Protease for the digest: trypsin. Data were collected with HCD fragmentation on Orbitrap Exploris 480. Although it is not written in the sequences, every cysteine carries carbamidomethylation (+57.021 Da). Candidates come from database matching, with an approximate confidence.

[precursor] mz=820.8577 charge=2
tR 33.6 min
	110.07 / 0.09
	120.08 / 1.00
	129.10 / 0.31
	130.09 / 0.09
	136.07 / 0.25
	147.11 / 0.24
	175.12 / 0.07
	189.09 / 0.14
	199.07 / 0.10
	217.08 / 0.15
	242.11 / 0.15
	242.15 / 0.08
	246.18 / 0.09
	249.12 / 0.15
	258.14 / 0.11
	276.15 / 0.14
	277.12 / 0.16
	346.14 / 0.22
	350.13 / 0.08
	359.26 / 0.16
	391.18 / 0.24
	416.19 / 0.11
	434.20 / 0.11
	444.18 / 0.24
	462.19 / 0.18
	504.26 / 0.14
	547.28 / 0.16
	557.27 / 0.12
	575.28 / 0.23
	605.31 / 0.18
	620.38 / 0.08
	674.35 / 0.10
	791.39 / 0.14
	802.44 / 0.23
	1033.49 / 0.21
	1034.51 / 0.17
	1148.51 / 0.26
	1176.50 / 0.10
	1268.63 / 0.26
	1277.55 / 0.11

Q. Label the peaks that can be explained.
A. Imm-F 120.08, y1-H2O 129.10, y1-NH3 130.09, y1 147.11, a2 189.09, b2-H2O 199.07, b2 217.08, internal-TF 249.12, y2-H2O 258.14, y2 276.15, internal-FE 277.12, b3-H2O 346.14, y3 391.18, internal-QWT 416.19, y4 504.26, y5 605.31, y6 791.39, y9 1033.49, y10 1148.51, y11 1277.55

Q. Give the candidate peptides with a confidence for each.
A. DTFEDGGQWTIDEK - 99%

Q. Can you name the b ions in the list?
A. b2.

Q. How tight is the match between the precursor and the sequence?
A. That is an error of +0.4 ppm, since the calculated m/z is 820.8574.